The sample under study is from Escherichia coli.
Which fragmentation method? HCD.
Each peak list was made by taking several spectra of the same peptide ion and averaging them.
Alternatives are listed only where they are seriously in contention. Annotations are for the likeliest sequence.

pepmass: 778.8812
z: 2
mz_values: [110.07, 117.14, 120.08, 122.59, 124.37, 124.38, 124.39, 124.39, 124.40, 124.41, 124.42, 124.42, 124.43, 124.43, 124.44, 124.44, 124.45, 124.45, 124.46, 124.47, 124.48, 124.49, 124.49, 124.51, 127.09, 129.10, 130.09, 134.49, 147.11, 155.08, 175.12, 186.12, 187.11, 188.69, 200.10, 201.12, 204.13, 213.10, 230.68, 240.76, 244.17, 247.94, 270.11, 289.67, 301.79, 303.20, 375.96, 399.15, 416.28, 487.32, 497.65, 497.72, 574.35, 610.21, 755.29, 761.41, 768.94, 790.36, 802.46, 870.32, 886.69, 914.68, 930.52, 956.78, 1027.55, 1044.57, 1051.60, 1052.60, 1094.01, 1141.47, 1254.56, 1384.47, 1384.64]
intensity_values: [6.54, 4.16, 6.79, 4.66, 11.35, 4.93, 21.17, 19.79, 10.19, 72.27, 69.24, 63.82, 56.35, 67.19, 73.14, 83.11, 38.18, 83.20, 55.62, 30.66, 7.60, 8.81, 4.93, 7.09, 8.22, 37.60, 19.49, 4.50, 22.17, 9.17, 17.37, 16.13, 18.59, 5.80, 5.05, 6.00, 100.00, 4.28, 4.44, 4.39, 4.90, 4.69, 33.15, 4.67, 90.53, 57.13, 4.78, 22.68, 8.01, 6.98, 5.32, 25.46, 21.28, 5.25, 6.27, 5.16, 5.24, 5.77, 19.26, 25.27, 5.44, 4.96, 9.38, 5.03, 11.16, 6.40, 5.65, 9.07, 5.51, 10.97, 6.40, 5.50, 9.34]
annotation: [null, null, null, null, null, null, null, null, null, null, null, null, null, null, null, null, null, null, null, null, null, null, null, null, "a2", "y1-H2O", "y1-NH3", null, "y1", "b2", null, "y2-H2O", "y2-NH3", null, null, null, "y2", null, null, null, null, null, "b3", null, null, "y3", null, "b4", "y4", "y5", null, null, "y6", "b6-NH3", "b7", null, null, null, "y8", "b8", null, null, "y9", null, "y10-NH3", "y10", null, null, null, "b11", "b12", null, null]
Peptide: PGDENNQDISALVGK (secure, 99%)
Modifications: none
From protein: Serine/threonine kinase YeaG (yeaG, P0ACY3)
Protein positions: 214-228
Protein's organism: Escherichia coli
Order taken from the database: P1-G2